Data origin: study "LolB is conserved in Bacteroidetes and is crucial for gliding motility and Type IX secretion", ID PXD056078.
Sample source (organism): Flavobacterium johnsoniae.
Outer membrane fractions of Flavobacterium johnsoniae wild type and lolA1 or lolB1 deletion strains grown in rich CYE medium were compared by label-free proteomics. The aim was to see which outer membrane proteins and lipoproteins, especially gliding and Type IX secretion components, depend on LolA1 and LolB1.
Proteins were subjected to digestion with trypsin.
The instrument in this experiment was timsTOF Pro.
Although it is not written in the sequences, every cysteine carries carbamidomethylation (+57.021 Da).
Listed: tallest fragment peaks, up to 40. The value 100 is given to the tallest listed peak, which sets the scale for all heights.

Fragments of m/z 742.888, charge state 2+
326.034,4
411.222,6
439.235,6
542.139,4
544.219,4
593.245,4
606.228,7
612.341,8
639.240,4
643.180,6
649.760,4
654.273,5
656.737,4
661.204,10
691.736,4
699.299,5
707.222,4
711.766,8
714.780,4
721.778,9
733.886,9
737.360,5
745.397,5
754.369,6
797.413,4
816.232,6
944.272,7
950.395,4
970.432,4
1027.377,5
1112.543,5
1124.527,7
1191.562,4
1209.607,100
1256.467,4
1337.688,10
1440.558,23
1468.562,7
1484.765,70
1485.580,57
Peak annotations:
  754.369 y6
  1112.543 y10
  1209.607 y11
  1337.688 y12
  733.886 p-H2O²⁺
  1484.765 p
Top candidate: FKPGSTITYDDLK 0.90
Mods: none
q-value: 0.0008
Residues the ladder does not order: G4-I7, T8-K13